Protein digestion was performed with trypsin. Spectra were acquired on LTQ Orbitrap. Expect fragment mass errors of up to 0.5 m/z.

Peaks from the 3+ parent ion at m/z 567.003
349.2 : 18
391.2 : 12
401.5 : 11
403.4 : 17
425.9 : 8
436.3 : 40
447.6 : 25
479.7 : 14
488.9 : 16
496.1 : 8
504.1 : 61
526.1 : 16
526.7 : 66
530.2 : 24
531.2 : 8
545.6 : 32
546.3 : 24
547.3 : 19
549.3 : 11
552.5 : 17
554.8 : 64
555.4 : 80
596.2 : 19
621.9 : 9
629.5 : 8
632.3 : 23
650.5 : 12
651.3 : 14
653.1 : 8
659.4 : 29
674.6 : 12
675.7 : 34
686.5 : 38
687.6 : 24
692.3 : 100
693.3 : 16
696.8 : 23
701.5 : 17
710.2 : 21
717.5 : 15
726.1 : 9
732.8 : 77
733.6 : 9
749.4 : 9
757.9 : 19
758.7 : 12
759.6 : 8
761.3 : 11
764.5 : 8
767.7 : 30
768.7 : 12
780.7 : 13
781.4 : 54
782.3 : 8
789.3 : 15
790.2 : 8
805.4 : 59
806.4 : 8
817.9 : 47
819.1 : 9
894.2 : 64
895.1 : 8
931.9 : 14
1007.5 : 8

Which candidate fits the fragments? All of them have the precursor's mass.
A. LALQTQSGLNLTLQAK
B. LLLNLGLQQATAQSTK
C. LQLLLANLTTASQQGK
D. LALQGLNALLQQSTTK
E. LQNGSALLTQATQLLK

D
A count of matched b and y ions gives 4 for A, 0 for B, 1 for C, 14 for D and 1 for E.

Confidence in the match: very high, 99%
Annotation: 349.2 -> y3, 391.2 -> b8^2, 436.3 -> y4, 504.1 -> b10^2, 552.5 -> y10^2, 596.2 -> b6, 632.3 -> b12^2, 675.7 -> b13^2, 692.3 -> y6, 693.3 -> y6 13C, 701.5 -> y13^2, 757.9 -> y14^2, 764.5 -> b8-NH3, 781.4 -> b8, 782.3 -> b8 13C, 805.4 -> y7, 806.4 -> y7 13C, 1007.5 -> b10